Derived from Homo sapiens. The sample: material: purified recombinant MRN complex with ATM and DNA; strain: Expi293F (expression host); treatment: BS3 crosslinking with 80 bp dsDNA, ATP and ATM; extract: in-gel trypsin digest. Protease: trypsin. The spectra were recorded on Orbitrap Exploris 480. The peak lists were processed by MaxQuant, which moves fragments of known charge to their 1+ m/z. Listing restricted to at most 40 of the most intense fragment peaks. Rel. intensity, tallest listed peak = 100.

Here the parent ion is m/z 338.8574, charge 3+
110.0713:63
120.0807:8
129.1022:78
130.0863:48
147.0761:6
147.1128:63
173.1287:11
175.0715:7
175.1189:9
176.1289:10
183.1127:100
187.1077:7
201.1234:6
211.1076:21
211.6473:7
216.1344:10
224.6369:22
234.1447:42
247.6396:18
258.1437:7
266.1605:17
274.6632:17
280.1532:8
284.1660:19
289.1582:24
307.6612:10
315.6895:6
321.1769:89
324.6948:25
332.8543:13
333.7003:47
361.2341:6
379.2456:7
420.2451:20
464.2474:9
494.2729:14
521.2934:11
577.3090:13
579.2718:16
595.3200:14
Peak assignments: 147.1128 y1, 234.1447 y2, 321.1769 y3, 420.2451 y4, 521.2934 y5, 266.1605 b2, 379.2456 b3, 494.2729 b4, 247.6396 b4++, 595.3200 b5, 129.1022 y1-H2O, 130.0863 y1-NH3, 216.1344 y2-H2O, 361.2341 b3-H2O, 577.3090 b5-H2O, 289.1582 b5-H2O++, 332.8543 precursor-H2O+++, 147.0761 internal-SS-CO, 173.1287 internal-TV-CO, 175.0715 internal-SS, 183.1127 internal-TV-H2O, 187.1077 internal-VS, 201.1234 internal-TV, 110.0713 imm(H)
Putative peptide: HKLDTVSSK, probability 99%
Mods: none; Chemical formula: C43H75N13O15; Monoisotopic mass: 1013.5506 Da; Intensity explained: 74%; Cleavages seen: 7 of 8; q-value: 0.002; Protein: DNA repair protein RAD50 (RAD50, Q92878); Residues: 837-845; Taxon: Homo sapiens; Measured neutral mass: 1013.550 Da; Order not fixed by the main ion series: H1-K2